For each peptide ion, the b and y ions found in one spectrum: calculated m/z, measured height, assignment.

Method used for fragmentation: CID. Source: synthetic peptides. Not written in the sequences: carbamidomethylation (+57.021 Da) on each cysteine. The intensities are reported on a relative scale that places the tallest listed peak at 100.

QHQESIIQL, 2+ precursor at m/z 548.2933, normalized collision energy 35
260.160 | 23.3% <y2+>
262.117 | 0.2% <b4++>
266.125 | 1.2% <b2+>
362.175 | 3.2% <b6++>
373.245 | 20.5% <y3+>
394.183 | 0.9% <b3+>
418.717 | 31.5% <b7++>
482.746 | 100.0% <b8++>
484.264 | 1.2% <y8++>
486.329 | 2.2% <y4+>
523.226 | 2.8% <b4+>
573.361 | 1.0% <y5+>
610.258 | 3.3% <b5+>
702.403 | 0.7% <y6+>
723.342 | 35.6% <b6+>
830.462 | 1.3% <y7+>
836.426 | 53.8% <b7+>
964.485 | 5.0% <b8+>
967.521 | 0.1% <y8+>

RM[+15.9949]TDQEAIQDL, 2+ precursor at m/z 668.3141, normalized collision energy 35
247.129 | 6.3% <y2+>
304.144 | 1.1% <b2+>
324.642 | 0.1% <b5++>
375.187 | 26.5% <y3+>
389.163 | 0.7% <b6++>
405.191 | 0.9% <b3+>
424.682 | 11.6% <b7++>
481.224 | 35.4% <b8++>
488.271 | 14.0% <y4+>
520.218 | 4.9% <b4+>
545.253 | 31.3% <b9++>
559.309 | 6.8% <y5+>
602.767 | 91.2% <b10++>
648.277 | 6.5% <b5+>
688.351 | 2.6% <y6+>
777.320 | 15.8% <b6+>
816.410 | 3.1% <y7+>
848.357 | 46.4% <b7+>
931.437 | 0.8% <y8+>
961.441 | 100.0% <b8+>
1032.484 | 1.1% <y9+>
1089.499 | 22.4% <b9+>
1179.520 | 0.1% <y10+>
1204.526 | 0.9% <b10+>

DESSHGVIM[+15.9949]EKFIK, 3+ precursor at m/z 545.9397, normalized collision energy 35
204.136 | 0.4% <y3++>
245.077 | 11.9% <b2+>
260.197 | 1.7% <y2+>
268.184 | 1.2% <y4++>
307.114 | 0.1% <b6++>
332.109 | 2.0% <b3+>
332.705 | 0.3% <y5++>
406.223 | 7.0% <y6++>
407.265 | 5.3% <y3+>
413.190 | 1.1% <b8++>
419.141 | 0.8% <b4+>
462.765 | 7.4% <y7++>
486.708 | 3.1% <b9++>
512.299 | 5.4% <y8++>
535.360 | 5.3% <y4+>
540.810 | 1.7% <y9++>
551.229 | 0.4% <b10++>
556.200 | 1.7% <b5+>
609.339 | 14.3% <y10++>
613.221 | 1.7% <b6+>
615.277 | 3.0% <b11++>
652.855 | 8.4% <y11++>
664.403 | 26.3% <y5+>
688.811 | 9.4% <b12++>
696.371 | 100.0% <y12++>
712.290 | 8.5% <b7+>
745.353 | 16.1% <b13++>
760.893 | 2.5% <y13++>
811.438 | 5.3% <y6+>
825.374 | 4.9% <b8+>
924.522 | 2.3% <y7+>
972.409 | 1.0% <b9+>
1023.591 | 0.6% <y8+>
1080.612 | 1.0% <y9+>
1101.452 | 1.4% <b10+>
1217.671 | 0.1% <y10+>
1229.547 | 0.4% <b11+>

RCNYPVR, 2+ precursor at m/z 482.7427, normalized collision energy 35
175.119 | 73.7% <y1+>
274.187 | 1.4% <y2+>
297.626 | 14.0% <b4++>
317.139 | 3.7% <b2+>
324.677 | 2.1% <y5++>
346.153 | 7.8% <b5++>
371.240 | 20.0% <y3+>
404.692 | 25.8% <y6++>
431.182 | 23.8% <b3+>
534.303 | 16.3% <y4+>
594.245 | 98.4% <b4+>
648.346 | 22.0% <y5+>
691.298 | 5.6% <b5+>
790.366 | 100.0% <b6+>
808.377 | 38.9% <y6+>

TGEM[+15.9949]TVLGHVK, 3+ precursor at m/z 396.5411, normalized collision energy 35
147.113 | 5.0% <y1+>
159.076 | 10.7% <b2+>
192.124 | 1.3% <y3++>
220.634 | 4.4% <y4++>
246.181 | 8.9% <y2+>
277.176 | 24.6% <y5++>
288.119 | 4.9% <b3+>
326.711 | 5.3% <y6++>
377.235 | 6.1% <y7++>
383.240 | 6.1% <y3+>
435.154 | 5.1% <b4+>
440.262 | 53.4% <y4+>
450.752 | 16.3% <y8++>
471.721 | 4.3% <b9++>
515.273 | 33.8% <y9++>
521.255 | 32.0% <b10++>
536.202 | 20.7% <b5+>
543.784 | 88.0% <y10++>
553.346 | 100.0% <y5+>
635.271 | 16.8% <b6+>
652.414 | 3.1% <y6+>
748.355 | 0.7% <b7+>
753.462 | 1.3% <y7+>
805.376 | 0.1% <b8+>
900.497 | 0.1% <y8+>
942.435 | 0.1% <b9+>

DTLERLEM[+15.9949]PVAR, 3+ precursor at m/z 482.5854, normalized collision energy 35
173.116 | 0.2% <y3++>
175.119 | 0.7% <y1+>
217.082 | 15.4% <b2+>
221.642 | 8.2% <y4++>
246.156 | 2.2% <y2+>
295.160 | 13.1% <y5++>
308.158 | 0.6% <b5++>
330.166 | 2.8% <b3+>
345.224 | 2.0% <y3+>
359.681 | 4.1% <y6++>
364.701 | 2.3% <b6++>
416.223 | 2.3% <y7++>
442.277 | 61.7% <y4+>
459.209 | 3.0% <b4+>
494.274 | 37.1% <y8++>
502.740 | 51.4% <b8++>
551.266 | 0.6% <b9++>
558.795 | 51.4% <y9++>
589.313 | 15.0% <y5+>
600.800 | 1.2% <b10++>
615.310 | 100.0% <b5+>
615.337 | 100.0% <y10++>
636.319 | 0.7% <b11++>
665.861 | 0.5% <y11++>
718.355 | 3.3% <y6+>
728.394 | 2.7% <b6+>
831.439 | 0.5% <y7+>
857.436 | 4.3% <b7+>
987.540 | 0.6% <y8+>
1004.472 | 1.9% <b8+>